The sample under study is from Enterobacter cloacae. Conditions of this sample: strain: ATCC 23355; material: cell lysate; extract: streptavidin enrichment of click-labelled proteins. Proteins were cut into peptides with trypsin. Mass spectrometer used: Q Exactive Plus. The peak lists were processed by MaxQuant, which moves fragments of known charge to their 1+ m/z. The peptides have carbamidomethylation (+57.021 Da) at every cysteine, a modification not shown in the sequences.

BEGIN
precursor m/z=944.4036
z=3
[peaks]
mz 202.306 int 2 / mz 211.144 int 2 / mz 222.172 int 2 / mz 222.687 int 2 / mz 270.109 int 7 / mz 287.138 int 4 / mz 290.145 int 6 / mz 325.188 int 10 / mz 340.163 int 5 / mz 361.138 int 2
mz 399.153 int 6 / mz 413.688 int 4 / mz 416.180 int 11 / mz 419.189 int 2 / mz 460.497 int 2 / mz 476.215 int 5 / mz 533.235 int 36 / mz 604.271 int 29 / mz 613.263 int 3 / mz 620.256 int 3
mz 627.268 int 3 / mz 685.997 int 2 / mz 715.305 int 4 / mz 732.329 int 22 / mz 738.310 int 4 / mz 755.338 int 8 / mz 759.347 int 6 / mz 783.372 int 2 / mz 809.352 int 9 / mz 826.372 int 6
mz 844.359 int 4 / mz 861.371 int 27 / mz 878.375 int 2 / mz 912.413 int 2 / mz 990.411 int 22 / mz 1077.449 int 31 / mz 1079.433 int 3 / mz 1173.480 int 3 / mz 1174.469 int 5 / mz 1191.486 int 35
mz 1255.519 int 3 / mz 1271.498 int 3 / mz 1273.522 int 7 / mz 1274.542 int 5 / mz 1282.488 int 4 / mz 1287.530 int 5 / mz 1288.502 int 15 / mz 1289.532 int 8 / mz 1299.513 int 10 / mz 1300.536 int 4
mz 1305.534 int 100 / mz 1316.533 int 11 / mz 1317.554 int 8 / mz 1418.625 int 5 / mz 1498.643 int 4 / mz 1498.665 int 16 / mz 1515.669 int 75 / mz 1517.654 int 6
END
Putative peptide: (carb)-KDEPNQASDSSNPINNSEEQAGGEDR, 0.85; or K(carb)DEPNQASDSSNPINNSEEQAGGEDR, 0.05
Positional isomers that this scan does not fully resolve.
Monoisotopic mass: 2830.1874 Da
Mass error: +0.6 ppm
Explained intensity: 85%
Bonds covered: 18 of 25
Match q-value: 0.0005
Protein's organism: Enterobacter cloacae
Measured neutral mass: 2830.189 Da
Residues the ladder does not order: K1-D2, P4-N5, S8-N12, D25-R26
Fragment ions, assuming the first: 290.145 is y2 +DR, 419.189 is y3 +E, 476.215 is y4 +G, 533.235 is y5 +G, 604.271 is y6 +A, 732.329 is y7 +Q, 861.371 is y8 +E, 990.411 is y9 +E, 1077.449 is y10 +S, 1191.486 is y11 +N, 1305.534 is y12 +N, 1418.625 is y13 +I, 1515.669 is y14 +P, 287.138 is b2 +(carb)-KD, 416.180 is b3 +E, 627.268 is b5 +PN, 755.338 is b6 +Q, 826.372 is b7 +A, 413.688 is b7++, 1316.533 is b12, 715.305 is y7-NH3, 844.359 is y8-NH3, 1173.480 is y11-H2O, 1174.469 is y11-NH3, 1287.530 is y12-H2O, 1288.502 is y12-NH3, 1498.643 is y14-NH3, 270.109 is b2-NH3, 399.153 is b3-NH3, 738.310 is b6-NH3, 809.352 is b7-NH3, 1299.513 is b12-NH3, 211.144 is internal-PI, 325.188 is internal-NPI, 340.163 is internal-PNQ, 361.138 is internal-ASDS, 613.263 is internal-PNQASD